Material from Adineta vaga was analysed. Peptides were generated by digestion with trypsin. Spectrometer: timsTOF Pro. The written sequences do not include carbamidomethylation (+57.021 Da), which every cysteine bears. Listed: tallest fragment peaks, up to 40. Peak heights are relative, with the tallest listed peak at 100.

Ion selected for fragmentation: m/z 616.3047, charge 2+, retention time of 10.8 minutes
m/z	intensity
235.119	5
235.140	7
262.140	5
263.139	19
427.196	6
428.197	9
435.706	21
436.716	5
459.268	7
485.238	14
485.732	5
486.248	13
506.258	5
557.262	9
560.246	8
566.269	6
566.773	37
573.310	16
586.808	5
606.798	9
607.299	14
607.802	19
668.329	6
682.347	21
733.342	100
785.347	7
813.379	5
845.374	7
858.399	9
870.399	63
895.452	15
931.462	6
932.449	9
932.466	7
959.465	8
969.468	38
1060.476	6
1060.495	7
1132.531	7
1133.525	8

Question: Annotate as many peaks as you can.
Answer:
263.139,b2
435.706,y8++
459.268,y5
485.238,y9++
566.773,y10++
573.310,y6
607.299,precursor-H2O++
607.802,precursor-H2O++ 13C
733.342,y7
870.399,y8
969.468,y9
1132.531,y10
1133.525,y10 13C

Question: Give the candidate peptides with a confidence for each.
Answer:
#1 VYVHCNAGVGR, 0.99

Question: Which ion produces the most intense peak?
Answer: The signal at m/z 733.342 is annotated y7: the last 7 residues (CNAGVGR), charge 1+.

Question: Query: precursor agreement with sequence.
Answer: The expected m/z is 616.3037, making the error +1.7 ppm.

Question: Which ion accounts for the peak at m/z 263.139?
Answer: Identity of m/z 263.139: b2 - the first 2 residues (VY), charge 1+.